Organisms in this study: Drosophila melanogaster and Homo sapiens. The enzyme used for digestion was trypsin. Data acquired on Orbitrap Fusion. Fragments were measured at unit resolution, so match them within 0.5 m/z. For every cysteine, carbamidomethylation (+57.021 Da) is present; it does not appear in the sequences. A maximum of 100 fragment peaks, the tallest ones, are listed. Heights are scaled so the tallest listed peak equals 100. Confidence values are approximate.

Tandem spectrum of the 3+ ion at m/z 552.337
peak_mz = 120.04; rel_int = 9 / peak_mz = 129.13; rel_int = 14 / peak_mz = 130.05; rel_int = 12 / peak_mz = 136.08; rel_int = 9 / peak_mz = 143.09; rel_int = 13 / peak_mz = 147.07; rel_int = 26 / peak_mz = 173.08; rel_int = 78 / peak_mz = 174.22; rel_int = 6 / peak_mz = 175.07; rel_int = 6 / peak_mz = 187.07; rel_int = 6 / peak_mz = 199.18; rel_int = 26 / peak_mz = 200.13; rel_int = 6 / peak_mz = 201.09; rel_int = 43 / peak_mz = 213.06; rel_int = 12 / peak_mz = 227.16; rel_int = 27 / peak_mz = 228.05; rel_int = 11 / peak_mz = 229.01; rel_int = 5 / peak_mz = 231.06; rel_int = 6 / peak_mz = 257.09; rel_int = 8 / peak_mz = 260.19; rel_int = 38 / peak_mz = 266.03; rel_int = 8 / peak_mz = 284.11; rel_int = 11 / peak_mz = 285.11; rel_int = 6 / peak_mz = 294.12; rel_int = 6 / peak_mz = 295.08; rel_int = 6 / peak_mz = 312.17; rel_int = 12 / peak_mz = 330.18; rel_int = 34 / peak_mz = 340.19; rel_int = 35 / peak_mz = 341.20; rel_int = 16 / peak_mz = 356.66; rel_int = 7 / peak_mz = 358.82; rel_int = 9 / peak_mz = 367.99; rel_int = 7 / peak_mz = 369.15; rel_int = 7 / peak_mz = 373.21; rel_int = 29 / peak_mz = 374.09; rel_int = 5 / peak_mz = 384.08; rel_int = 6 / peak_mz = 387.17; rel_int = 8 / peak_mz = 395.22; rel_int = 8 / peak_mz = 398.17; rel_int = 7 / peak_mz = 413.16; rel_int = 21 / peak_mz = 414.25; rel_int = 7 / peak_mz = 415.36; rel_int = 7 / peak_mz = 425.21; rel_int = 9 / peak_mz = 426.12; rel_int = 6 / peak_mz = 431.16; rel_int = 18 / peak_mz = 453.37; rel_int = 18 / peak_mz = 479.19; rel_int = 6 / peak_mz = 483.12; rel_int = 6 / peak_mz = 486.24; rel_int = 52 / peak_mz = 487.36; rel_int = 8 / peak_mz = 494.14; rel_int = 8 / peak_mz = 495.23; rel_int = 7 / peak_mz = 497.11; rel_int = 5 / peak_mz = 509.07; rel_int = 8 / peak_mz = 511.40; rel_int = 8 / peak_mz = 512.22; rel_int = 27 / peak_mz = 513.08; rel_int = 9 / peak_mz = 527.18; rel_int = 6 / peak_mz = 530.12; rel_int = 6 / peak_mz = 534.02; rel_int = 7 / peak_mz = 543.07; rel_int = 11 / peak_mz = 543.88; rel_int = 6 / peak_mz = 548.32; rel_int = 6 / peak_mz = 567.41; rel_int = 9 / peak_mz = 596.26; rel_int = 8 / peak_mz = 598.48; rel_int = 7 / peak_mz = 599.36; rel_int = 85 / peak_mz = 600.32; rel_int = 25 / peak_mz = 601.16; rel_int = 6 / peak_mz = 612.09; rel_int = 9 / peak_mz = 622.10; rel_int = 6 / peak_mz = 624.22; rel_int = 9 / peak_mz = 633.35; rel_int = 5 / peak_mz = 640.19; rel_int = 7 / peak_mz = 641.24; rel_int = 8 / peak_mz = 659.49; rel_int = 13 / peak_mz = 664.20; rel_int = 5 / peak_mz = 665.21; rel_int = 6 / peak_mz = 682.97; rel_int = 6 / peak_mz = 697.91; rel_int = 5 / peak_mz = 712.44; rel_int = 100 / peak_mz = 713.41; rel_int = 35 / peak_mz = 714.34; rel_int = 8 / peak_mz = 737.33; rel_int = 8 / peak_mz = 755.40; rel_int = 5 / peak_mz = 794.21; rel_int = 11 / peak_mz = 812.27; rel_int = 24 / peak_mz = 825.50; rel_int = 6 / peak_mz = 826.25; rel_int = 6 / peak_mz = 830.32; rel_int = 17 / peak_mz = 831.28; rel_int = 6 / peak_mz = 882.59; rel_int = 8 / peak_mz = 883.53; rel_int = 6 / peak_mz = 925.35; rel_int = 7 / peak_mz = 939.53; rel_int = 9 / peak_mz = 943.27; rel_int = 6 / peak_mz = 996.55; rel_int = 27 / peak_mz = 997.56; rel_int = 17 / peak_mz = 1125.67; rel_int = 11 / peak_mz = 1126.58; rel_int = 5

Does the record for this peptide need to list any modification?
None to report.

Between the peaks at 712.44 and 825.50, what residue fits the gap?
Gap 113.06: leucine or isoleucine (L/I), residue mass 113.08.

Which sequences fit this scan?
TVETVEGGGLIILLLK (0.99)

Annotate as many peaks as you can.
  129.13 y1-H2O
  147.07 y1
  173.08 a2
  187.07 y3^2
  201.09 b2
  260.19 y2
  312.17 b3-H2O
  330.18 b3
  373.21 y3
  374.09 y3 M+1
  387.17 b8^2
  413.16 b4-H2O or y7^2
  431.16 b4
  486.24 y4
  487.36 y4 M+1
  512.22 b5-H2O
  513.08 b5-H2O M+1
  599.36 y5
  600.32 y5 M+1
  641.24 b6-H2O
  712.44 y6
  713.41 y6 M+1
  812.27 b9-H2O
  825.50 y7
  830.32 b9
  831.28 b9 M+1
  882.59 y8
  939.53 y9
  996.55 y10
  997.56 y10 M+1
  1125.67 y11
  1126.58 y11 M+1